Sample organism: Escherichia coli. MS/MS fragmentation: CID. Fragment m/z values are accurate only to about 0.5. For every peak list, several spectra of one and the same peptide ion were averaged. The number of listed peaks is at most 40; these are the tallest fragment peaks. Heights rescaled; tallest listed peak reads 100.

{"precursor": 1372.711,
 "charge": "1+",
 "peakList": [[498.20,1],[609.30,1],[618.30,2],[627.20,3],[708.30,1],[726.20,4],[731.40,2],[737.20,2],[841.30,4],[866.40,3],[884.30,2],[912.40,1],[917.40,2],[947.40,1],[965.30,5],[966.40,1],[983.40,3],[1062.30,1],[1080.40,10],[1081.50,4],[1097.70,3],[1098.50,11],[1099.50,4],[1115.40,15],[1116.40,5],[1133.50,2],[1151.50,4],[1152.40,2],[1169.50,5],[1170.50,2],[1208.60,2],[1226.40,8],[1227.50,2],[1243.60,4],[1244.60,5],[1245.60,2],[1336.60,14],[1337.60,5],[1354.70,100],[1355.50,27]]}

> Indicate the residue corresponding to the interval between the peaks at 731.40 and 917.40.
A difference of 186.00 is observed; it matches tryptophan (W), residue mass 186.08.

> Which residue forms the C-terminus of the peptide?
K (lysine).

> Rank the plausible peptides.
EKPTWLEVDAGK
Conf.: very high

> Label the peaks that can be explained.
618.30  y(6)
731.40  y(7)
917.40  y(8)
1115.40  y(10)
1243.60  y(11)
983.40  b(8)
1098.50  b(9)
1169.50  b(10)
866.40  b(7)-H2O
1080.40  b(9)-H2O
1151.50  b(10)-H2O
1208.60  b(11)-H2O
1354.70  precursor-H2O
1081.50  b(9)-H2O M+1
1099.50  b(9) M+1
1116.40  y(10) M+1
1152.40  b(10)-H2O M+1
1170.50  b(10) M+1

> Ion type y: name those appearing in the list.
y6, y7, y8, y10 and y11.